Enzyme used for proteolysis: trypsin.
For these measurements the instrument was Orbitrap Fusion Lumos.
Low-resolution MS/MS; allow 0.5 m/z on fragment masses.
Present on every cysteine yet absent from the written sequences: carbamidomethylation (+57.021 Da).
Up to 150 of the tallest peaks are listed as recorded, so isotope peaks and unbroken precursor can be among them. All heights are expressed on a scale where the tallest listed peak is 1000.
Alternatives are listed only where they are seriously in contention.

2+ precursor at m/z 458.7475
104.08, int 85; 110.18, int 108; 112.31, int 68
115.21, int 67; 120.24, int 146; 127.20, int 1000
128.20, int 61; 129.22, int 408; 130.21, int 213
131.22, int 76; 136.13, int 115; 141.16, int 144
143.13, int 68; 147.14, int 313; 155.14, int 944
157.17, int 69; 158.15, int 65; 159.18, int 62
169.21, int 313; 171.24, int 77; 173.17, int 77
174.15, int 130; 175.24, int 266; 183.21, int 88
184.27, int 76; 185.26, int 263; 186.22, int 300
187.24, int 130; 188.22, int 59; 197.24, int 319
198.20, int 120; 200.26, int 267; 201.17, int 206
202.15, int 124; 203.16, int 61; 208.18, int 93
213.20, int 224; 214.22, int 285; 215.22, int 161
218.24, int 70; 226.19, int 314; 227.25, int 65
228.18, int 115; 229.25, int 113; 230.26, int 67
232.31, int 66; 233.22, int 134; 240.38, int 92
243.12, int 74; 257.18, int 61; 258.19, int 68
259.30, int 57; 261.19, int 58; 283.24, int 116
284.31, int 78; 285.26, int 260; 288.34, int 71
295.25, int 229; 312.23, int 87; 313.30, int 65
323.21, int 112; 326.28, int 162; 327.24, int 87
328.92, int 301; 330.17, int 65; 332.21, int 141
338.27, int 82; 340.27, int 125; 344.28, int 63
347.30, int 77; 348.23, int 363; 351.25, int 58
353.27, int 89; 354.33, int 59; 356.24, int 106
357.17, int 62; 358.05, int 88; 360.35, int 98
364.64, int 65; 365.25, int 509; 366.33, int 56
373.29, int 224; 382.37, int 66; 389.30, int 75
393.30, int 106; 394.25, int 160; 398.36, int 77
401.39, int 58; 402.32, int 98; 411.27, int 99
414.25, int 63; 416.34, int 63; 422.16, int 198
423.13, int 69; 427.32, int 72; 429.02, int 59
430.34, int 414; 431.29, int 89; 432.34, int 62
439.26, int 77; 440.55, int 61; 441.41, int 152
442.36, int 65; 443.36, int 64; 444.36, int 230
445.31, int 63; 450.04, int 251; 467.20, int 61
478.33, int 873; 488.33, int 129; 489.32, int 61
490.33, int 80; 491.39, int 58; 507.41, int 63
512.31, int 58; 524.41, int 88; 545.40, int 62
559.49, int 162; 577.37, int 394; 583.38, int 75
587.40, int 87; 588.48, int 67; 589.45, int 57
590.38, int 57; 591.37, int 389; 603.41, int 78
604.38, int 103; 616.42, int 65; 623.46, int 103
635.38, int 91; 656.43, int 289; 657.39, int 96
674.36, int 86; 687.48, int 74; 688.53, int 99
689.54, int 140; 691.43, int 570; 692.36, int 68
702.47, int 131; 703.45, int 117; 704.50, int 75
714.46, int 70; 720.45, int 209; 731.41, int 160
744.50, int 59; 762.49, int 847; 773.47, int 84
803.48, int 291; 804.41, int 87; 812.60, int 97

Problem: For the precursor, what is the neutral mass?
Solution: Result 915.480 Da; calc: (m/z − 1.00728) × 2.

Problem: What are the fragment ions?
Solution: a2 at 127.20, y1-H2O at 129.22, y1 at 147.14, b2 at 155.14, b3-H2O at 208.18, b3 at 226.19, b4-NH3 at 323.21, b4 at 340.27, y2 at 365.25, y2 isotope at 366.33, y7++ at 430.34, b5 at 439.26, parent-H2O++ at 450.04, y3 at 478.33, y4 at 577.37, y5-NH3 at 674.36, y5 at 691.43, y5 isotope at 692.36, y6 at 762.49

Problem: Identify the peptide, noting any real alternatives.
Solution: GPANVLW[+31.9898]K 90%

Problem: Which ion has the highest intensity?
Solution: That's a2 at m/z 127.20, in other words the first 2 residues (GP), charge 1+, minus CO.